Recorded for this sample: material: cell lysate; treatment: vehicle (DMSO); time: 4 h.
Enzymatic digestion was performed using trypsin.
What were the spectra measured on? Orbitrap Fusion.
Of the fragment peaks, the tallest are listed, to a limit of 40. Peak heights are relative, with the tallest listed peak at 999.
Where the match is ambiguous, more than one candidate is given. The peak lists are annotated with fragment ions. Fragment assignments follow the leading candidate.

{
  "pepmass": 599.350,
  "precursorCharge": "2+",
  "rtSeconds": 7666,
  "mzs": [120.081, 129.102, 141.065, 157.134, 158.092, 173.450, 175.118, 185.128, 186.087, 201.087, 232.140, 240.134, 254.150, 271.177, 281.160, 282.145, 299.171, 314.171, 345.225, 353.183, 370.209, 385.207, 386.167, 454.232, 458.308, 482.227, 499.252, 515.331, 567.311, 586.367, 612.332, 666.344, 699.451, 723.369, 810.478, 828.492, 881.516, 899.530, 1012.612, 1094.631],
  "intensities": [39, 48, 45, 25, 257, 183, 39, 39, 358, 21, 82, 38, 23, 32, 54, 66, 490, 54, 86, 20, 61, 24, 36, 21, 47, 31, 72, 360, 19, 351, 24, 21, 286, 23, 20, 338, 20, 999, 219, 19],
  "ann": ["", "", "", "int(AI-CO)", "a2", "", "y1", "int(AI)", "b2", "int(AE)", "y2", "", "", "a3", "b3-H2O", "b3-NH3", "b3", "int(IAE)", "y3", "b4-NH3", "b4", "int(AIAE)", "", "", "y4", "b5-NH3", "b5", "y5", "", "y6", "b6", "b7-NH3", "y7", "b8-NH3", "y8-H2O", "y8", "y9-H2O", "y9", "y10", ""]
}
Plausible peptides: {"NAIAELAGIIGR": "99%"}
Formula: C52H92N16O16; Calculated monoisotopic mass: 1196.6877 Da; Share of listed intensity explained: 91%; Backbone bonds with an ion: 10 of 11; Species: [Clostridium] asparagiforme; Order not shown by the fragments: N1-A2